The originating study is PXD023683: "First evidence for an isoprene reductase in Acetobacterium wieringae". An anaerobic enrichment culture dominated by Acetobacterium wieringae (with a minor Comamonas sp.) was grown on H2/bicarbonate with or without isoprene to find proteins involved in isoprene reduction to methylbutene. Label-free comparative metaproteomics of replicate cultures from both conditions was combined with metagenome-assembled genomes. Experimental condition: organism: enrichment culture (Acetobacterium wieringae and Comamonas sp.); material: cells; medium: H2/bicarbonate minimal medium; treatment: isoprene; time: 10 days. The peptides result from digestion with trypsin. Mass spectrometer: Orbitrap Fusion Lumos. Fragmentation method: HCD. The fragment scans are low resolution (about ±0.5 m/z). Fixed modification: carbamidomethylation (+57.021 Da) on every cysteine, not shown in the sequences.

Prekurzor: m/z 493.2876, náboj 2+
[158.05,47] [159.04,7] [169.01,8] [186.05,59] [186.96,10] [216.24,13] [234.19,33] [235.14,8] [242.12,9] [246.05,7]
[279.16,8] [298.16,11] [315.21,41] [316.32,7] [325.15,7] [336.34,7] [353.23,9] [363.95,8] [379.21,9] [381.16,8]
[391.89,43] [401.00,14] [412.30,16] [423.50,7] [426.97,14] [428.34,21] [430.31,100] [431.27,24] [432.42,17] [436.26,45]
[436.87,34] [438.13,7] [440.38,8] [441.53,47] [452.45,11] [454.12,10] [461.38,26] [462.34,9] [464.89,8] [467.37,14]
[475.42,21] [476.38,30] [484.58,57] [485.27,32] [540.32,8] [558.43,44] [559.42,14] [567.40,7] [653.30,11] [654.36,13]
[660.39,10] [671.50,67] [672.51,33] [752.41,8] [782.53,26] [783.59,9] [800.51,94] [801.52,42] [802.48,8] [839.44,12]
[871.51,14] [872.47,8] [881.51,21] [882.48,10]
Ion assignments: 234.19 (y2) | 430.31 (y4) | 558.43 (y5) | 671.50 (y6) | 336.34 (y6++) | 800.51 (y7) | 401.00 (y7++) | 871.51 (y8) | 436.26 (y8++) | 186.05 (b2) | 315.21 (b3) | 428.34 (b4) | 653.30 (b6) | 752.41 (b7) | 839.44 (b8) | 412.30 (y4-H2O) | 540.32 (y5-H2O) | 782.53 (y7-H2O) | 169.01 (b2-NH3) | 298.16 (b3-NH3) | 158.05 (a2) | 484.58 (precursor-H2O++) | 485.27 (precursor-NH3++) | 431.27 (y4 isotope) | 559.42 (y5 isotope) | 672.51 (y6 isotope) | 783.59 (y7-H2O isotope) | 801.52 (y7 isotope) | 872.47 (y8 isotope)
Best hit: NAELKPVSK [99%]
Modified residues: none | Elemental formula: C43H76N12O14 | Monoisotopic mass: 984.5604 Da | Mass error: +0.3 ppm | Backbone bonds with an ion: 8 of 8 | Precursor neutral mass: 984.561 Da | Stretches of unproven order: none